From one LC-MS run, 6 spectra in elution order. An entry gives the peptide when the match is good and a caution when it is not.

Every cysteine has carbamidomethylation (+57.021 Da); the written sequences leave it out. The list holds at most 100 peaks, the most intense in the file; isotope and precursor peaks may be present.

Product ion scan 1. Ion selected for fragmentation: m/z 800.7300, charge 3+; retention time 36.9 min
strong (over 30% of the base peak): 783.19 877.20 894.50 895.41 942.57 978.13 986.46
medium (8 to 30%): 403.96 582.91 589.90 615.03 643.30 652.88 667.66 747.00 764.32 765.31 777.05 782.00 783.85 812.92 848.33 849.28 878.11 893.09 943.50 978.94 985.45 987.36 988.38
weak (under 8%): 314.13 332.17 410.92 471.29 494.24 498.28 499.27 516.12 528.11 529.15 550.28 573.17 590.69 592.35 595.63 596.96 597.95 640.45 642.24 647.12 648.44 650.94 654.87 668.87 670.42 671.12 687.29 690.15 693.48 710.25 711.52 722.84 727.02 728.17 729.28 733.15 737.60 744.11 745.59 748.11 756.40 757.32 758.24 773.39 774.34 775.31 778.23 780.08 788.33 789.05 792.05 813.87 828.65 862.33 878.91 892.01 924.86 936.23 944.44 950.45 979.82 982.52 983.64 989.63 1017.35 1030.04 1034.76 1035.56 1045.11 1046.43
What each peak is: 471.29 y4; 667.66 y12 2+; 812.92 y14 2+; 848.33 y15 2+; 877.20 y16 2+; 942.57 y17 2+; 978.13 y18 2+; 332.17 b3; 775.31 b8
Hits: {"DSEIAMGAYQPHHIAHLGQPAR with an M+1 precursor": "firm, 99%"}
Chemical formula: C104H159N33O31S
Theoretical neutral mass: 2398.1600 Da

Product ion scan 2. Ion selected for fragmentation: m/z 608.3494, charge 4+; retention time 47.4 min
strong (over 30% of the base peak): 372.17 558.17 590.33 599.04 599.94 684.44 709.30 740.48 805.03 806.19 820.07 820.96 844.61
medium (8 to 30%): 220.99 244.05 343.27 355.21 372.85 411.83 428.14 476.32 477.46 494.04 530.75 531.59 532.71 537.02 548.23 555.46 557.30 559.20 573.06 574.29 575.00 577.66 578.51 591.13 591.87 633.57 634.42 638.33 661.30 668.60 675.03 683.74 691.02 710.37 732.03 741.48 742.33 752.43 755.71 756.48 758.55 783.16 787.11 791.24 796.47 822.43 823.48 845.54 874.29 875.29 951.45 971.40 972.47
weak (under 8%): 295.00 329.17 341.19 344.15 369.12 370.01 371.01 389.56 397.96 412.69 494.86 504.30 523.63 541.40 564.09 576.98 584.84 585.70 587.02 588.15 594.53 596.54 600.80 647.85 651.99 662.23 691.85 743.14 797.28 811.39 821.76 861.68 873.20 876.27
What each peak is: 558.17 y4; 372.17 y6 2+; 633.57 y11 2+; 683.74 y12 2+; 740.48 y13 2+; 805.03 y14 2+; 428.14 b4; 638.33 b6; 709.30 b7; 355.21 b7 2+; 822.43 b8; 411.83 b8 2+; 951.45 b9; 476.32 b9 2+; 661.30 b12 2+; 758.55 b14 2+; 787.11 b15 2+; 844.61 b16 2+; 244.05 a3; 559.20 y4 isotope; 710.37 b7 isotope; 823.48 b8 isotope
Hits: {"GTLRPLAIELTRPPGN[+0.9840]GKPQWK": "good, 85%"}
Chemical formula: C110H180N32O30
Theoretical neutral mass: 2429.3543 Da
Precursor error: +5.8 ppm

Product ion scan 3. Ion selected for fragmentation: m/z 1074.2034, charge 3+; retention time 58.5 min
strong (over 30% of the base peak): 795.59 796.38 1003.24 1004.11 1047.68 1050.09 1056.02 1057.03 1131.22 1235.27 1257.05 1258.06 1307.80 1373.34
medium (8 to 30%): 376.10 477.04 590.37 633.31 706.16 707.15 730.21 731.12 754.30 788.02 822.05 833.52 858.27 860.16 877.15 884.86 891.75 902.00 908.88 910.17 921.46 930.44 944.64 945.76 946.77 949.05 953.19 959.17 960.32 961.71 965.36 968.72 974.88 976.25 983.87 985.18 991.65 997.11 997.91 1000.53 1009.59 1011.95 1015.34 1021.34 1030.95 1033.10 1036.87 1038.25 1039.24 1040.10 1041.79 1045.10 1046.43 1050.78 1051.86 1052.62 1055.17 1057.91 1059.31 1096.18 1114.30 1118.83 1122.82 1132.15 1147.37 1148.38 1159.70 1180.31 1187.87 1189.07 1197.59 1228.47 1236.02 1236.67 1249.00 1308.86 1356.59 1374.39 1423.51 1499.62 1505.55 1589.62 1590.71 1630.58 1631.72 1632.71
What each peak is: 730.21 y6; 1197.59 y10; 1589.62 y14; 795.59 y14 2+; 1030.95 y19 2+; 1131.22 y21 2+; 1257.05 y23 2+; 1307.80 y24 2+; 1373.34 y25 2+; 376.10 b3; 1046.43 b9; 1159.70 b10; 1011.95 b19 2+; 731.12 y6 isotope; 1590.71 y14 isotope
Hits: {"VIYVMTHDSIGLGEDGPTHQPIEHLASFR with an M+1 precursor": "fair, 65%", "VIYVMTHDSIGLGEDGPTHQPIEHIASFR with an M+1 precursor": "speculative, 25%"}
I/L variants: identical fragment masses.

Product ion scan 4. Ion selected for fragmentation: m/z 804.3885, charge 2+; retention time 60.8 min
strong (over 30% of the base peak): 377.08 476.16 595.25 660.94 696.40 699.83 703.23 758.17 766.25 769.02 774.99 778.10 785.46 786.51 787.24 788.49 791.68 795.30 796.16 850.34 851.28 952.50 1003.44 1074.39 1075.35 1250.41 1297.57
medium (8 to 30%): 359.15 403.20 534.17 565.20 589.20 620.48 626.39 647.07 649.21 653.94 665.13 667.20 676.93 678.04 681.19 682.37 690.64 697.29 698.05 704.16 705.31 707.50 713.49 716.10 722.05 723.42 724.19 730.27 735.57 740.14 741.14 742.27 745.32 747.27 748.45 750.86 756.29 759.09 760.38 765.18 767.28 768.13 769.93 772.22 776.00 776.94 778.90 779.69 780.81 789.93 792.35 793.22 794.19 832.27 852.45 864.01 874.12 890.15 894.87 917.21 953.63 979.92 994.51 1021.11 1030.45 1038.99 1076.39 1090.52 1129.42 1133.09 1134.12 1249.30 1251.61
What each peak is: 377.08 y3; 476.16 y4; 589.20 y5; 703.23 y6; 850.34 y7; 660.94 y12 2+; 696.40 y13 2+; 359.15 b4; 758.17 b8; 795.30 parent-H2O 2+; 704.16 y6 isotope; 759.09 b8 isotope; 851.28 y7 isotope
Hits: {"SEAAN[+0.9840]GNIFNIVSDR": "good, 95%"}
Chemical formula: C67H106N20O26
Theoretical neutral mass: 1606.7587 Da
Precursor error: +2.3 ppm

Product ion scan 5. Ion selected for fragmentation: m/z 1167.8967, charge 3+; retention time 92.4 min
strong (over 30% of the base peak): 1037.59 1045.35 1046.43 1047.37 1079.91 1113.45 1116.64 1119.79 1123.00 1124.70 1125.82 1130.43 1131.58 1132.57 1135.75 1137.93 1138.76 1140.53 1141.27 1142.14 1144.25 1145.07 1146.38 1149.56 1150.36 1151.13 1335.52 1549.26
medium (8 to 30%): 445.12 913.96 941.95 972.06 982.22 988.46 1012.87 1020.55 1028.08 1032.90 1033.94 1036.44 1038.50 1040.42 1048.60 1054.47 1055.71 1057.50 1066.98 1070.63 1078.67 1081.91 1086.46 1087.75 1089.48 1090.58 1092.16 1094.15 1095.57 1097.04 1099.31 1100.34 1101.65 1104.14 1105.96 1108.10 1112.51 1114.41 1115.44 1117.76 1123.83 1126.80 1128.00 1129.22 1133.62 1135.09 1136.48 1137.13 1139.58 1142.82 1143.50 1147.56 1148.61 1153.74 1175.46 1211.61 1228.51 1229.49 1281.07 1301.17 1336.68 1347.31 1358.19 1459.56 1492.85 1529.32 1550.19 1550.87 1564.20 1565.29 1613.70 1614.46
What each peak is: 445.12 y4; 988.46 y9; 1045.35 y10; 1116.64 y11; 972.06 y19 2+; 1036.44 y20 2+; 1131.58 b10; 1079.91 b20 2+; 1301.17 b25 2+; 1529.32 b29 2+; 1113.45 b10-H2O; 1229.49 b23 2+ or y12; 1613.70 b15-NH3 or y31 2+; 1046.43 y10 isotope; 1114.41 b10-H2O isotope; 1117.76 y11 isotope
Hits: {"Q[+0.9840]FGGFVSDYEVAEEASQLQADLAGSKWAAAVQK": "speculative, 25%", "QFGGFVSDYEVAEEASQLQADLAGSKWAAAVQ[+0.9840]K": "speculative, 20%"}
Too few site-determining ions to place the modification firmly.

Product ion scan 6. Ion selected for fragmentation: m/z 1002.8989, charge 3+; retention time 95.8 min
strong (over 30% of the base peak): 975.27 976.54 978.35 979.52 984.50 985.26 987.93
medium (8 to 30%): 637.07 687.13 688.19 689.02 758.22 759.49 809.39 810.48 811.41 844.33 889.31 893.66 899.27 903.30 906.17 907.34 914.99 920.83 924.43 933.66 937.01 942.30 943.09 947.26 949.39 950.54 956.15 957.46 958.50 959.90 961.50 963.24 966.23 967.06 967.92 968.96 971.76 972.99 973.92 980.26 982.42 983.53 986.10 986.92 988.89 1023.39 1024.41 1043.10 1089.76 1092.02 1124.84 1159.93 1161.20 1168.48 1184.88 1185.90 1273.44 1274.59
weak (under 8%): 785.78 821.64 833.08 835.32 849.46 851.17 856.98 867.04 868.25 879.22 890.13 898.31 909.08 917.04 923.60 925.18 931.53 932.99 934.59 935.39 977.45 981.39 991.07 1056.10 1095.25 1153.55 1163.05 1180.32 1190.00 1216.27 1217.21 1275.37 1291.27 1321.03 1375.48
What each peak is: 758.22 y6; 867.04 b18 2+; 1124.84 b23 2+; 811.41 b9 or y7-H2O; 924.43 b10 or y8-H2O; 1273.44 b26 2+ or y11
Hits: {"LAIALGGNTIVPVASELLPAYLAAPEWQK with an M+1 precursor": "speculative, 35%"}

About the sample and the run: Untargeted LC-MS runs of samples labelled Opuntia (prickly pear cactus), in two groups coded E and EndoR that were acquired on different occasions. Enzymatic digestion was performed using trypsin. Fragmented by CID. MS2 resolution: low (0.5 m/z tolerance).